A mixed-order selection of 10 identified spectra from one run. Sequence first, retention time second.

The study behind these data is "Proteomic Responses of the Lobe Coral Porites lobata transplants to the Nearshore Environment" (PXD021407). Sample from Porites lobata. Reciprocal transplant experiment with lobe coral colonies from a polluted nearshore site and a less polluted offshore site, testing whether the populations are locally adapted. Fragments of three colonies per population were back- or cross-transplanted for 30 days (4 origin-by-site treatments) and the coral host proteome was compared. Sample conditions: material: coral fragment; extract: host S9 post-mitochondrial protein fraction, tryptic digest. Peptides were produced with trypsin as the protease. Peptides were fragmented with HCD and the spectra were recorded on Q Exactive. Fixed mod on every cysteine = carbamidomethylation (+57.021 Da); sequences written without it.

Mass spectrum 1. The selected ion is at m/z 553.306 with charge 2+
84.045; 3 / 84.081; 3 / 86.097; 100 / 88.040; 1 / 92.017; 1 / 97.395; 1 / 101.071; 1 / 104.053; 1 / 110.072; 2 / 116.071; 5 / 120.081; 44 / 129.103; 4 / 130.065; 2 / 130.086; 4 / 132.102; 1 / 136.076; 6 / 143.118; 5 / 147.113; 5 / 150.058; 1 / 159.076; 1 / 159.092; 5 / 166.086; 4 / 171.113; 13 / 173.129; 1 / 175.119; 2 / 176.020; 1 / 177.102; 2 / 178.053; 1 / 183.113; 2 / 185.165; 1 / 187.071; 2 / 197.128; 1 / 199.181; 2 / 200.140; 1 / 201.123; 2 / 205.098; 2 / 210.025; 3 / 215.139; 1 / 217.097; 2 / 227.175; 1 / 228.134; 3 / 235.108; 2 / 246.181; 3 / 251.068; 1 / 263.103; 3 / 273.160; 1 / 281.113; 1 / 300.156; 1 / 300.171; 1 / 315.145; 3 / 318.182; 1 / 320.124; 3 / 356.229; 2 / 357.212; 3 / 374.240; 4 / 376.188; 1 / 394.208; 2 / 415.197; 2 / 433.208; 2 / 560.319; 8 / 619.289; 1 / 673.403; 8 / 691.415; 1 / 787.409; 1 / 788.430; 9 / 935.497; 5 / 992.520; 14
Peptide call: IGFDLWQVK (prob. 0.99)
Labelled peaks: [(86.10, "immonium L/I"), (120.08, "immonium F"), (992.52, "y8"), (171.11, "b2"), (788.43, "y6"), (560.32, "y4"), (673.40, "y5"), (147.11, "y1"), (159.09, "immonium W"), (935.50, "y7"), (143.12, "a2"), (130.09, "y1-NH3"), (129.10, "y1-H2O"), (374.24, "y3"), (263.10, "internal-FD"), (246.18, "y2"), (84.05, "immonium Q-NH3"), (228.13, "internal-QV"), (315.15, "internal-WQ"), (84.08, "immonium K-NH3"), (320.12, "internal-GFD"), (357.21, "y3-NH3"), (433.21, "b4"), (177.10, "internal-GF-CO"), (235.11, "internal-FD-CO"), (356.23, "y3-H2O"), (415.20, "b4-H2O"), (205.10, "internal-GF"), (101.07, "immonium Q"), (376.19, "internal-FDL"), (200.14, "internal-QV-CO"), (300.17, "b3-H2O"), (318.18, "b3"), (88.04, "immonium D")]
Eluted at 75.8 min

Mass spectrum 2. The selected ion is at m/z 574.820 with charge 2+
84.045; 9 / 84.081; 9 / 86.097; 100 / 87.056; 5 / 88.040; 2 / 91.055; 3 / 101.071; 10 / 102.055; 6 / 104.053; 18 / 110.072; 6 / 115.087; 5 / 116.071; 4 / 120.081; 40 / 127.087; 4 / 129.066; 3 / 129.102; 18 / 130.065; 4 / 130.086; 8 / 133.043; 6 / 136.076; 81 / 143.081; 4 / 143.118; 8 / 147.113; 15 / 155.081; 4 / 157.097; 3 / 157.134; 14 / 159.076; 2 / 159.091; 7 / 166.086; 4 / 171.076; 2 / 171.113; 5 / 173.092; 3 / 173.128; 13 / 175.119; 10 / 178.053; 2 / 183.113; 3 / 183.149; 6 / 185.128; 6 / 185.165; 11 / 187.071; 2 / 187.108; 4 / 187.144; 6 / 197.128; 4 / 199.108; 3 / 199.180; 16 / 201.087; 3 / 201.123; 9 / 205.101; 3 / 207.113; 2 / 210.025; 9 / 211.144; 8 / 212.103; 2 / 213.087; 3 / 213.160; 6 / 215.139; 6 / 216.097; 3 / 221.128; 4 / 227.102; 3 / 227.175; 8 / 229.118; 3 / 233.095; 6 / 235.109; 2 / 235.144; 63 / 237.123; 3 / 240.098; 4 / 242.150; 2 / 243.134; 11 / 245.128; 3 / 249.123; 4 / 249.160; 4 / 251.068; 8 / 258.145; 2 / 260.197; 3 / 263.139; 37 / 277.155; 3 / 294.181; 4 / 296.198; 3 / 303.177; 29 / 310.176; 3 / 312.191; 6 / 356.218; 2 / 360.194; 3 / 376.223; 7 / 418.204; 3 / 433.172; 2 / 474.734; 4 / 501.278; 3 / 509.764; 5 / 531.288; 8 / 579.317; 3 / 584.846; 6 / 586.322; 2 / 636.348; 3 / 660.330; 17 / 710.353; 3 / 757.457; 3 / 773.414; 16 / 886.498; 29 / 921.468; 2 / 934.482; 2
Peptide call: YVLLELDQR (prob. 0.99)
Labelled peaks: [(86.10, "immonium L/I"), (136.08, "immonium Y"), (235.14, "a2"), (263.14, "b2"), (886.50, "y7"), (303.18, "y2"), (660.33, "y5"), (773.41, "y6"), (199.18, "internal-LL-CO"), (185.17, "internal-VL-CO"), (243.13, "internal-LE"), (175.12, "y1"), (101.07, "immonium Q"), (84.05, "immonium E-H2O"), (201.12, "internal-LD-CO"), (531.29, "y4"), (227.18, "internal-LL"), (376.22, "b3"), (215.14, "internal-LE-CO"), (102.06, "immonium E"), (213.16, "internal-VL"), (229.12, "internal-LD"), (418.20, "y3"), (245.13, "b2-H2O"), (356.22, "internal-LLE"), (88.04, "immonium D")]
Eluted at 62.1 min

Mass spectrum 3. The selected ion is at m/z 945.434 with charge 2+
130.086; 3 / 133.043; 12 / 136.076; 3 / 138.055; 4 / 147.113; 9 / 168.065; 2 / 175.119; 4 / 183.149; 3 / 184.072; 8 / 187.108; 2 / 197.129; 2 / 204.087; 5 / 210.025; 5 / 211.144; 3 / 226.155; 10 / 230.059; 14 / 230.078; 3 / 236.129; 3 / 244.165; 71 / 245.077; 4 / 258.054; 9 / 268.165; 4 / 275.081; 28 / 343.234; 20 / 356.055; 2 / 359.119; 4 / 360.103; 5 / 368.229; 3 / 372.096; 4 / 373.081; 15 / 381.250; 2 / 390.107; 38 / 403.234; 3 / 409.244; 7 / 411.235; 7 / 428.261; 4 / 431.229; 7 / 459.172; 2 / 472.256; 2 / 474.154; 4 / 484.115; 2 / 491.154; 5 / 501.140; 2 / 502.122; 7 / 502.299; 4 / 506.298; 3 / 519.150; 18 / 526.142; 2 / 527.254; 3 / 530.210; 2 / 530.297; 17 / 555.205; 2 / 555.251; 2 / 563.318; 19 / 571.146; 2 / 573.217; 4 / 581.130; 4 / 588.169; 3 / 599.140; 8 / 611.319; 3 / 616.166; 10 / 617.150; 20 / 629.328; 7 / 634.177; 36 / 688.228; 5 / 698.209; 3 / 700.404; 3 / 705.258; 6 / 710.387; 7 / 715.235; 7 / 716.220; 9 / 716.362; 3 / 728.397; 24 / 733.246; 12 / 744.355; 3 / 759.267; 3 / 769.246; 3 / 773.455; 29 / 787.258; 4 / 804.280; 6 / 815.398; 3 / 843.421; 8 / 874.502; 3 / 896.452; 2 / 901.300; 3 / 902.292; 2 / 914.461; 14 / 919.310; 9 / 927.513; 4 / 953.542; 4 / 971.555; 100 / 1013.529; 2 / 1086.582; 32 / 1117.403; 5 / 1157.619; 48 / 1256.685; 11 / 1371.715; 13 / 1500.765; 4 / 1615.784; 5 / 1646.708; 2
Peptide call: CNDEDVADPTPIGYVPK (prob. 0.99)
Labelled peaks: [(971.56, "y9"), (244.17, "y2"), (1157.62, "y11"), (390.11, "b3"), (634.18, "b5"), (1086.58, "y10"), (773.46, "y7"), (275.08, "b2"), (617.15, "b5-NH3"), (343.23, "y3"), (563.32, "y5"), (519.15, "b4"), (530.30, "internal-PIGYV"), (373.08, "b3-NH3"), (1371.72, "y13"), (133.04, "a1"), (733.25, "b6"), (1256.69, "y12"), (616.17, "b5-H2O"), (226.16, "y2-H2O"), (147.11, "y1"), (716.22, "b6-NH3"), (258.05, "b2-NH3"), (919.31, "b8"), (502.12, "b4-NH3"), (431.23, "internal-PIGY"), (629.33, "internal-PTPIGY"), (409.24, "internal-PTPI"), (715.24, "b6-H2O"), (804.28, "b7"), (360.10, "internal-DED"), (491.15, "a4"), (1117.40, "b10"), (1615.78, "y15"), (953.54, "y9-H2O"), (372.10, "b3-H2O"), (1500.77, "y14"), (245.08, "internal-DE"), (787.26, "b7-NH3"), (268.17, "internal-PIG"), (359.12, "internal-NDE"), (506.30, "y4"), (901.30, "b8-H2O"), (130.09, "y1-NH3"), (136.08, "immonium Y"), (183.15, "internal-PI-CO"), (230.08, "internal-ND"), (874.50, "y8"), (211.14, "internal-PI"), (459.17, "internal-DEDV"), (197.13, "internal-VP"), (501.14, "b4-H2O"), (1646.71, "b15")]
Eluted at 52.6 min

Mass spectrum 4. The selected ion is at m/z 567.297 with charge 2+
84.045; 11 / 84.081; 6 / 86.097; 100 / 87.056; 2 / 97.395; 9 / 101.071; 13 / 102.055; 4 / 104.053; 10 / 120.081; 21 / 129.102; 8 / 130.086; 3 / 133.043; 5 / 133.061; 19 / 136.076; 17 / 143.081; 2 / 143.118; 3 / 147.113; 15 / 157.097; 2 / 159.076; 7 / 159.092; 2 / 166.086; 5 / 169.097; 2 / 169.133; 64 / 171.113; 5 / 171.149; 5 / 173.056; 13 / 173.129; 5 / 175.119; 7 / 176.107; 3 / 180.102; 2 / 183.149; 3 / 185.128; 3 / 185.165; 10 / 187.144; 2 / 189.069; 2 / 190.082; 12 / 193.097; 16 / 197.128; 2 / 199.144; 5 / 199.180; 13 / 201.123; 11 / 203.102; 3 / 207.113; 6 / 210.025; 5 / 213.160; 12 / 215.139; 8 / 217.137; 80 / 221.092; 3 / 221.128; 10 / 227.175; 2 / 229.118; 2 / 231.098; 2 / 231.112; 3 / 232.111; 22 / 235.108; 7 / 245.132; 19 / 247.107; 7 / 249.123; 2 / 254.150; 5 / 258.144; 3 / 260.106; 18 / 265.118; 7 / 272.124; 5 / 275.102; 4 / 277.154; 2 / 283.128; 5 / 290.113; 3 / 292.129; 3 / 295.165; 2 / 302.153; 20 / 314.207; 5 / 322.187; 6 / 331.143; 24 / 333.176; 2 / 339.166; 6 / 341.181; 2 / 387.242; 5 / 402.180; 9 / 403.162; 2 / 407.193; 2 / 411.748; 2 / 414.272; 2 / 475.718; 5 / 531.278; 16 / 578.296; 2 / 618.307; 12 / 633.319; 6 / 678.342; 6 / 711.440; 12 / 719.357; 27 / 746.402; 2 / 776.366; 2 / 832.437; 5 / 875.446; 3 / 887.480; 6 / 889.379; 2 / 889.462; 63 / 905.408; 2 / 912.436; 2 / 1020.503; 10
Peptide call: IMGLTSPTGEK (prob. 0.99)
Labelled peaks: [(86.10, "immonium L/I"), (217.14, "a2"), (889.46, "y9"), (719.36, "y7"), (302.15, "b3"), (245.13, "b2"), (531.28, "y5"), (147.11, "y1"), (618.31, "y6"), (84.05, "immonium E-H2O"), (1020.50, "y10"), (104.05, "immonium M"), (129.10, "y1-H2O"), (84.08, "immonium K-NH3"), (832.44, "y8"), (102.06, "immonium E"), (130.09, "y1-NH3"), (258.14, "y2-H2O"), (333.18, "y3")]
Eluted at 44.8 min

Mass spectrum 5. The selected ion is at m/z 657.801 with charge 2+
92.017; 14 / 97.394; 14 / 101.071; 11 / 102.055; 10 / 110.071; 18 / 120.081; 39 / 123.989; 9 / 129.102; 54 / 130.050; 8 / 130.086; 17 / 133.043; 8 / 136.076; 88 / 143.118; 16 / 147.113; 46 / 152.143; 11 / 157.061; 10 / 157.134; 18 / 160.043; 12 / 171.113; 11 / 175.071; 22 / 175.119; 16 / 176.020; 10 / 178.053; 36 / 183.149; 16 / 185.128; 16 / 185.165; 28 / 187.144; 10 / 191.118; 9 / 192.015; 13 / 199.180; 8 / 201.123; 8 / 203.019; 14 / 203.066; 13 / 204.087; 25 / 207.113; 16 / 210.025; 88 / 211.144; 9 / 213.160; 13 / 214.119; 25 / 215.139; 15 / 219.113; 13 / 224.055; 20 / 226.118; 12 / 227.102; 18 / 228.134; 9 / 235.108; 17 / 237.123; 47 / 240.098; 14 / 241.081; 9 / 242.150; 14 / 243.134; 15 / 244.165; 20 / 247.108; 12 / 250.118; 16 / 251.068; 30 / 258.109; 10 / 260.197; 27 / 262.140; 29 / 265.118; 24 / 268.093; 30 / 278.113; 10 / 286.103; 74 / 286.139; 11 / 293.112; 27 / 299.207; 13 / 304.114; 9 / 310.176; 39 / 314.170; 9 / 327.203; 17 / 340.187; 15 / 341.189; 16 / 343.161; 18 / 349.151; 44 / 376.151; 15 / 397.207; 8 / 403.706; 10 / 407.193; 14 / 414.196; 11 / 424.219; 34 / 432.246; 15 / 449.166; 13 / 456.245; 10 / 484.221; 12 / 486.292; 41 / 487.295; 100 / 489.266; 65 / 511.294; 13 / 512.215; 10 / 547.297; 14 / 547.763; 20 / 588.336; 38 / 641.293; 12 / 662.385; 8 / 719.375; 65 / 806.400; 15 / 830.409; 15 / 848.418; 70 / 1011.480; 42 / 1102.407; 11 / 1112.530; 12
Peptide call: DSTYEMVGGLDK (prob. 0.99)
Labelled peaks: [(136.08, "immonium Y"), (286.10, "b3-H2O"), (848.42, "y8"), (719.38, "y7"), (489.27, "y5"), (129.10, "y1-H2O"), (147.11, "y1"), (1011.48, "y9"), (588.34, "y6"), (262.14, "y2"), (214.12, "internal-VGG"), (175.07, "a2"), (547.76, "y10-H2O++"), (343.16, "internal-GGLD"), (130.09, "y1-NH3"), (327.20, "internal-VGGL"), (830.41, "y8-H2O"), (432.25, "y4"), (203.07, "b2"), (449.17, "b4-H2O"), (1112.53, "y10"), (286.14, "internal-GLD"), (102.06, "immonium E"), (304.11, "b3"), (228.13, "internal-GGL")]
Eluted at 50.7 min

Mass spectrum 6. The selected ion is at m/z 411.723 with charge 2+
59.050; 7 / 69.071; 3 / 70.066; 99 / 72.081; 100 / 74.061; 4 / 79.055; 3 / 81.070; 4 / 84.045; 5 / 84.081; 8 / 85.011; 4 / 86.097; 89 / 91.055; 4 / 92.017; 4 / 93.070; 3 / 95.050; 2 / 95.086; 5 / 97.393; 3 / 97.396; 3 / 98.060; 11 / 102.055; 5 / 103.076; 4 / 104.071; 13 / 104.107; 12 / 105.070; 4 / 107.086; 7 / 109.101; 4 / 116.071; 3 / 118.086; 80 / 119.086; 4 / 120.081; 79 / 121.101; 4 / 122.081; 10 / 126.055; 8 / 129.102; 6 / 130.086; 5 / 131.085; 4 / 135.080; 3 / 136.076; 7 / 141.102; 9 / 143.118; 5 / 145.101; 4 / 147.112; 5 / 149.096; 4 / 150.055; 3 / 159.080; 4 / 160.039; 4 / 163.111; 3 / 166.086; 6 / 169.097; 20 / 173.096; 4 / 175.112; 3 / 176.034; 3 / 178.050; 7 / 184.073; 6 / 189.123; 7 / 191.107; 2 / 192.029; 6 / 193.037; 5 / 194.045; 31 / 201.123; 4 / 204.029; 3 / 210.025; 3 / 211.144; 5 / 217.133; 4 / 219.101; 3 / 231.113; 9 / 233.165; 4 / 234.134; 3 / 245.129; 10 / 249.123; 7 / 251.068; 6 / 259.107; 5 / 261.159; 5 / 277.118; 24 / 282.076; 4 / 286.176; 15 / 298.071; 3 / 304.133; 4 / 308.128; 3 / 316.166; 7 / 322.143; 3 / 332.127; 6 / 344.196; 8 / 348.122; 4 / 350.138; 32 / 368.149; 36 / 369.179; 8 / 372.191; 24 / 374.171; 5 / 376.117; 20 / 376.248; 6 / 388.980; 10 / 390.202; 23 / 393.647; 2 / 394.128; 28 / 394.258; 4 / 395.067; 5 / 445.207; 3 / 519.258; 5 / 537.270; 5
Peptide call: EFIFPAV (prob. 0.90)
Labelled peaks: [(72.08, "immonium V"), (70.07, "immonium P"), (86.10, "immonium L/I"), (118.09, "y1"), (120.08, "immonium F"), (372.19, "b3-H2O"), (277.12, "b2"), (390.20, "b3"), (169.10, "internal-PA"), (286.18, "y3"), (245.13, "internal-FP"), (141.10, "internal-PA-CO"), (189.12, "y2"), (316.17, "internal-FPA"), (249.12, "a2"), (519.26, "b4-H2O"), (261.16, "internal-FI"), (102.06, "a1"), (259.11, "b2-H2O"), (84.05, "immonium E-H2O"), (537.27, "b4"), (233.17, "internal-FI-CO"), (217.13, "internal-FP-CO")]
Eluted at 82.9 min

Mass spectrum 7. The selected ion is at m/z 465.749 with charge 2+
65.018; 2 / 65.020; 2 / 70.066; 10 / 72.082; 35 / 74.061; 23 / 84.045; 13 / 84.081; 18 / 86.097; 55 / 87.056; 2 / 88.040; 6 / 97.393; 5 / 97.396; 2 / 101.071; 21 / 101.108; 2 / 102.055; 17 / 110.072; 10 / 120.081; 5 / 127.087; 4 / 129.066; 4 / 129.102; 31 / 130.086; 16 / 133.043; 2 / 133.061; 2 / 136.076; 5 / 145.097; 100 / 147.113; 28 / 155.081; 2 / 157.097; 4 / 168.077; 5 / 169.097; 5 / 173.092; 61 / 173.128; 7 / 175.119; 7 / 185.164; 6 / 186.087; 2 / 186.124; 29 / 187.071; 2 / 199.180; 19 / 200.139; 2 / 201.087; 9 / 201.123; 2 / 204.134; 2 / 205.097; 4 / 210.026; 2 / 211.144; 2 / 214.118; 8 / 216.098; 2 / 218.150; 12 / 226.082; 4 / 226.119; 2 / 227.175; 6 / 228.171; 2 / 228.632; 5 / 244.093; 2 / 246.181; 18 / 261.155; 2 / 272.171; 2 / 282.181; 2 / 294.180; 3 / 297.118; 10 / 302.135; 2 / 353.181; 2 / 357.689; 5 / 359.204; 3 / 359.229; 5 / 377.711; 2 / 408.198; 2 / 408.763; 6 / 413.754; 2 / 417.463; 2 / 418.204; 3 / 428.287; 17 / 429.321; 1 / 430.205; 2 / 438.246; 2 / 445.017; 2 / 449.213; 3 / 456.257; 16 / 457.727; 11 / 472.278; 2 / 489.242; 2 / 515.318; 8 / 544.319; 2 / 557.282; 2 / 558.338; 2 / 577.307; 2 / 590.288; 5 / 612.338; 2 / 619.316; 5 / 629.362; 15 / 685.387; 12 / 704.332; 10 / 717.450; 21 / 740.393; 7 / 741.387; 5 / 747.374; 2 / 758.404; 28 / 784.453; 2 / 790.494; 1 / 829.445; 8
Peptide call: TAENSPLAK (prob. 0.99)
Labelled peaks: [(145.10, "a2"), (173.09, "b2"), (86.10, "immonium L/I"), (129.10, "y1-H2O"), (758.40, "y7"), (147.11, "y1"), (74.06, "a1"), (84.08, "immonium K-NH3"), (428.29, "y4"), (102.06, "immonium E"), (130.09, "y1-NH3"), (629.36, "y6"), (84.05, "immonium E-H2O"), (218.15, "y2"), (70.07, "immonium P"), (201.09, "internal-AE"), (829.45, "y8"), (515.32, "y5"), (740.39, "y7-H2O"), (226.08, "internal-EN-H2O"), (155.08, "b2-H2O"), (201.12, "y2-NH3"), (244.09, "internal-EN"), (302.14, "b3"), (87.06, "immonium N"), (200.14, "y2-H2O"), (211.14, "internal-PL"), (612.34, "y6-NH3"), (282.18, "internal-PLA"), (216.10, "internal-EN-CO"), (101.11, "immonium K")]
Eluted at 21.6 min

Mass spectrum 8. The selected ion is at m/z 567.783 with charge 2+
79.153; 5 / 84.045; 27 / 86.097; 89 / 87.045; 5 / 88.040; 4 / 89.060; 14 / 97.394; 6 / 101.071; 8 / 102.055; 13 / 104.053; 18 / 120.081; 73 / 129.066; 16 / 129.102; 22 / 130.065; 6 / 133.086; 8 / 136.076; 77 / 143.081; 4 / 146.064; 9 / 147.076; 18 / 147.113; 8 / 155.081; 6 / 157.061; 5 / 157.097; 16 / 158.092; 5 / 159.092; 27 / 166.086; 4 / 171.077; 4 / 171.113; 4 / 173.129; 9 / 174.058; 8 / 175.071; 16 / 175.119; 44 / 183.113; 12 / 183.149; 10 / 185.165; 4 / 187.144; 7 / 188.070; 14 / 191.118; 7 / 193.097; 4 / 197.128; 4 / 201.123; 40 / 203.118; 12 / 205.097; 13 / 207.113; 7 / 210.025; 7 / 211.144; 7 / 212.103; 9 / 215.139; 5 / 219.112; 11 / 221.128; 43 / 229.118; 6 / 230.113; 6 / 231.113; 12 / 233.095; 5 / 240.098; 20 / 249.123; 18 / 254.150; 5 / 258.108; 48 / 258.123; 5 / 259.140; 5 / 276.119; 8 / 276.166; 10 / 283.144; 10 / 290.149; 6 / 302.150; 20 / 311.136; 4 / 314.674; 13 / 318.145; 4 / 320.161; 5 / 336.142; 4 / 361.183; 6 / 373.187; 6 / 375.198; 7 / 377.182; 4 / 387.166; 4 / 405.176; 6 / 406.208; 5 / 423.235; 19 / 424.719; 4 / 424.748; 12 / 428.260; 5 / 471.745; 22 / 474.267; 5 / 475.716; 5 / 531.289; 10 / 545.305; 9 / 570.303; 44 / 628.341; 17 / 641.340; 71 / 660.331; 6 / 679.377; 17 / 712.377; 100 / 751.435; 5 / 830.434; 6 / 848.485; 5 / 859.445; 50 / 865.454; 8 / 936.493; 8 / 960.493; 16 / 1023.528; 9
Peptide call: SSTFAAFFTR (prob. 0.99)
Labelled peaks: [(712.38, "y6"), (120.08, "immonium F"), (641.34, "y5"), (859.45, "y7"), (258.11, "b3-H2O"), (570.30, "y4"), (175.12, "y1"), (471.75, "y8-H2O++"), (302.15, "internal-TFA-H2O"), (423.24, "y3"), (147.08, "a2"), (175.07, "b2"), (960.49, "y8"), (276.17, "y2"), (276.12, "b3"), (405.18, "b4-H2O"), (290.15, "internal-FAA"), (158.09, "y1-NH3"), (259.14, "y2-NH3"), (320.16, "internal-TFA"), (406.21, "y3-NH3"), (157.06, "b2-H2O")]
Eluted at 70.7 min

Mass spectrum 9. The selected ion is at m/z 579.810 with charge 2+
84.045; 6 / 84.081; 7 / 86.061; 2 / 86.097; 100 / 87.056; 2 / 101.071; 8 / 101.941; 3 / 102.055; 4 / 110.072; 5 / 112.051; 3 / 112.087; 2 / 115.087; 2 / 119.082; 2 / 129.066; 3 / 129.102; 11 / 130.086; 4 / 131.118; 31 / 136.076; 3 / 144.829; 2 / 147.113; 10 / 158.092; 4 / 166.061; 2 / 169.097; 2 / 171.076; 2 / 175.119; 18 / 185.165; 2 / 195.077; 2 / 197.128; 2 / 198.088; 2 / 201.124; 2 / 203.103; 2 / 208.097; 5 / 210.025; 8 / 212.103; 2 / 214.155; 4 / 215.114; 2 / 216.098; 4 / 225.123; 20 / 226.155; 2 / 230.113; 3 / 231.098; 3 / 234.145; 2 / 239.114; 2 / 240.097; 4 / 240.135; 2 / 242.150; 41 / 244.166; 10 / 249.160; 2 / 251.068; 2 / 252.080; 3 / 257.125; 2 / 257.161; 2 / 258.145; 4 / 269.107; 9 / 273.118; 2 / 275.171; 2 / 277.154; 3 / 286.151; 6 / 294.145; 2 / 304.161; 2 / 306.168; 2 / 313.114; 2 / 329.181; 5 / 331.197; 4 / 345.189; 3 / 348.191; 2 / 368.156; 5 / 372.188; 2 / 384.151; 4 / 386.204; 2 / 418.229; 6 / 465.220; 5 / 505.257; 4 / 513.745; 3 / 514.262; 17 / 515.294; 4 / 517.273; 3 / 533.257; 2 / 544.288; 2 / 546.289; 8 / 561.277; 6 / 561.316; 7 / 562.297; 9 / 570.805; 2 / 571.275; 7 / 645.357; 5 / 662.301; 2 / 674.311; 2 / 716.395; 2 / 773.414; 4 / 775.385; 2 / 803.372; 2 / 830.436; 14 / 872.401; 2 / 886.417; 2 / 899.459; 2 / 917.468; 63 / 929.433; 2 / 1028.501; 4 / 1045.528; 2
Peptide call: IQSGGAVQSSPK (prob. 0.99)
Labelled peaks: [(86.10, "immonium L/I"), (917.47, "y10"), (242.15, "b2"), (225.12, "b2-NH3"), (514.26, "b6"), (830.44, "y9"), (129.10, "y1-H2O"), (244.17, "y2"), (147.11, "y1"), (101.07, "immonium Q"), (546.29, "y5"), (84.08, "immonium K-NH3"), (84.05, "immonium Q-NH3"), (418.23, "y4"), (645.36, "y6"), (329.18, "b3"), (1028.50, "y11-NH3"), (331.20, "y3"), (130.09, "y1-NH3"), (773.41, "y8"), (216.10, "internal-QS"), (214.16, "a2"), (129.07, "internal-GA"), (570.81, "parent-H2O++"), (899.46, "y10-H2O"), (273.12, "internal-QSG"), (226.16, "y2-H2O"), (386.20, "b4"), (716.40, "y7"), (1045.53, "y11"), (198.09, "internal-QS-H2O")]
Eluted at 18.6 min

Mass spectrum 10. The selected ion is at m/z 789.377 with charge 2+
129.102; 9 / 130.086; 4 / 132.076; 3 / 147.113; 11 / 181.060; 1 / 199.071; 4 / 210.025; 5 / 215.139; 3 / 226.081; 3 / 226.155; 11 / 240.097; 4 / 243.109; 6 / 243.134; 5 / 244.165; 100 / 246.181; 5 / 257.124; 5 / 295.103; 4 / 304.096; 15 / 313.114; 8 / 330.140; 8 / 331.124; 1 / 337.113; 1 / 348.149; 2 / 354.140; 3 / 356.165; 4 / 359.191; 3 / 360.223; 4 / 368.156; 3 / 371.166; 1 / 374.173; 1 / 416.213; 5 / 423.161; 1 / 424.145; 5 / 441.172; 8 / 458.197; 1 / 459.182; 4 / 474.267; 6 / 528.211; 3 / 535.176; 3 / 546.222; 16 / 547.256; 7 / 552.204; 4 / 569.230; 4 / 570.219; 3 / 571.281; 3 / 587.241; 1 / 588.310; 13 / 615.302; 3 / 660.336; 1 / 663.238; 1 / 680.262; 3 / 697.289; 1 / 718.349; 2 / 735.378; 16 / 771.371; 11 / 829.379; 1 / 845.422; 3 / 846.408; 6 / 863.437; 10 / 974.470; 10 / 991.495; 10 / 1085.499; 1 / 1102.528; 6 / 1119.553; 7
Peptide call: ESNQQQQFNNNVK (prob. 0.90)
Labelled peaks: [(735.38, "y6"), (588.31, "y5"), (147.11, "y1"), (863.44, "y7"), (991.50, "y8"), (974.47, "y8-NH3"), (129.10, "y1-H2O"), (441.17, "b4-H2O"), (313.11, "b3-H2O"), (330.14, "internal-SNQ"), (1119.55, "y9"), (1102.53, "y9-NH3"), (474.27, "y4"), (846.41, "y7-NH3"), (246.18, "y2"), (199.07, "b2-H2O"), (130.09, "y1-NH3"), (459.18, "b4"), (360.22, "y3"), (569.23, "b5-H2O"), (571.28, "y5-NH3"), (570.22, "b5-NH3"), (718.35, "y6-NH3"), (587.24, "b5"), (331.12, "b3"), (458.20, "internal-SNQQ"), (371.17, "internal-NQQ"), (697.29, "b6-H2O")]
Eluted at 24.7 min